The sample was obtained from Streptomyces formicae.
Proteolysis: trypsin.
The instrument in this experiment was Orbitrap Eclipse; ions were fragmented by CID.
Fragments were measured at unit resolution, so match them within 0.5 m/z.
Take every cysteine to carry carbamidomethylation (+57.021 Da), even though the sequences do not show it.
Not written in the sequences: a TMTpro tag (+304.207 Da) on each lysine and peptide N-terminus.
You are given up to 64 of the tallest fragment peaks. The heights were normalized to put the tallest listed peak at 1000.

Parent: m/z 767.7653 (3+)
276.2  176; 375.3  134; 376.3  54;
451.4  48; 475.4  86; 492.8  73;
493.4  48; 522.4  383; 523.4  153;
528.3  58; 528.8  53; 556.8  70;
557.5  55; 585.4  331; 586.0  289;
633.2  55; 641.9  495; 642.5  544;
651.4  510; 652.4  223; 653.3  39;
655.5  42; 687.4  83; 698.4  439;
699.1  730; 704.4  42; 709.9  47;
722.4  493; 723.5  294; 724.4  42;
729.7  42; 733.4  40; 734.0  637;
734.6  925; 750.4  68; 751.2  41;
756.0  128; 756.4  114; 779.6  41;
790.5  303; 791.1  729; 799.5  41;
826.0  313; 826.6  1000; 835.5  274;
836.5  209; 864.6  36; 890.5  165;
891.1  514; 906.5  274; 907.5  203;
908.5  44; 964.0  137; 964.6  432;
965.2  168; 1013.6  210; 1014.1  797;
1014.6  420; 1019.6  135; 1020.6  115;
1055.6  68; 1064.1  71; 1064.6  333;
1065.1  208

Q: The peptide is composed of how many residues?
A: 20 amino acid residues.

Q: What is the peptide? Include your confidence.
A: AVPDPEAAGGLLALAEFVTR
Confidence: 0.99
Close rivals: none

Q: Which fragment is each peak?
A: 276.2 (y2), 375.3 (y3), 475.4 (b2), 522.4 (y4), 523.4 (y4 iso1), 585.4 (b10^2), 641.9 (b11^2), 651.4 (y5), 652.4 (y5 iso1), 687.4 (b4), 698.4 (b12^2), 704.4 (y6-18), 722.4 (y6), 723.5 (y6 iso1), 734.0 (b13^2), 790.5 (b14^2), 826.0 (b15^2), 835.5 (y7), 890.5 (b16^2), 906.5 (y8), 907.5 (y8 iso1), 964.0 (b17^2 or y19^2), 1013.6 (b18^2), 1019.6 (y9), 1055.6 (b8), 1064.6 (b19^2)